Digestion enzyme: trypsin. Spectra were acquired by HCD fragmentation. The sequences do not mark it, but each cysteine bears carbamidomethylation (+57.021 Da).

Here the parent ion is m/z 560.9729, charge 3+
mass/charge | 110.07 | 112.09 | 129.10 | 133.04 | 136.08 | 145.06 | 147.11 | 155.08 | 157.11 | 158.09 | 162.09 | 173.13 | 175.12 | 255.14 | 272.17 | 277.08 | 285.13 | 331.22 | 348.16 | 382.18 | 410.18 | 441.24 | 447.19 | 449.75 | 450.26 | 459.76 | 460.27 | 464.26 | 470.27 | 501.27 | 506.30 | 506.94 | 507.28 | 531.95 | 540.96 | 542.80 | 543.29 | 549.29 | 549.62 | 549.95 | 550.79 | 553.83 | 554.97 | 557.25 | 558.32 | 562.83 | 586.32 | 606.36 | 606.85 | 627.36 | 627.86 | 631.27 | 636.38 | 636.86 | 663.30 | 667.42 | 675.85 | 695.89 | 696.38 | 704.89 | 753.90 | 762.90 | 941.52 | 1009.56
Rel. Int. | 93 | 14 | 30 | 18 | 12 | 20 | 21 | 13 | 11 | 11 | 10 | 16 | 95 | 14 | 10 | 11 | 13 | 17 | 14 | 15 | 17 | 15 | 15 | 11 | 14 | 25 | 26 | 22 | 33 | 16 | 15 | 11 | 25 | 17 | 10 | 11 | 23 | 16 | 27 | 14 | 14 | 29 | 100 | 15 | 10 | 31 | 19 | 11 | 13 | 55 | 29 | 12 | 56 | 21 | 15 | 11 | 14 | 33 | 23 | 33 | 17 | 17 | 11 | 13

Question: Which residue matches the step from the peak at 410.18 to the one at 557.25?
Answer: For a gap of 147.07, the match is phenylalanine (F), with residue mass 147.07.

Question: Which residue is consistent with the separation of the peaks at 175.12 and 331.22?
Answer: A gap of 156.10 fits arginine (R), residue mass 156.10.

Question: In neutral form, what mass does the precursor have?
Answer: From (m/z − 1.00728) × 3 we get 1679.897 Da.

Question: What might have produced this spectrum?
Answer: SGQHFLIPQRADRR - 99%

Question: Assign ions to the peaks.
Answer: {"y(1)": 175.12, "y(2)": 331.22, "y(7)²⁺": 449.75, "y(8)²⁺": 506.30, "y(9)²⁺": 562.83, "y(10)²⁺": 636.38, "y(11)²⁺": 704.89, "y(11)³⁺": 470.27, "b(2)": 145.06, "b(4)": 410.18, "b(5)": 557.25, "b(12)²⁺": 675.85, "b(13)²⁺": 753.90, "y(1)-H2O": 157.11, "y(1)-NH3": 158.09, "y(7)-NH3²⁺": 441.24, "y(9)-H2O²⁺": 553.83, "y(10)-H2O²⁺": 627.36, "y(10)-NH3²⁺": 627.86, "y(11)-H2O²⁺": 695.89, "y(11)-NH3²⁺": 696.38, "a(4)": 382.18, "parent-H2O³⁺": 554.97, "int HF": 285.13, "imm(H)": 110.07, "imm(R-NH3)": 112.09}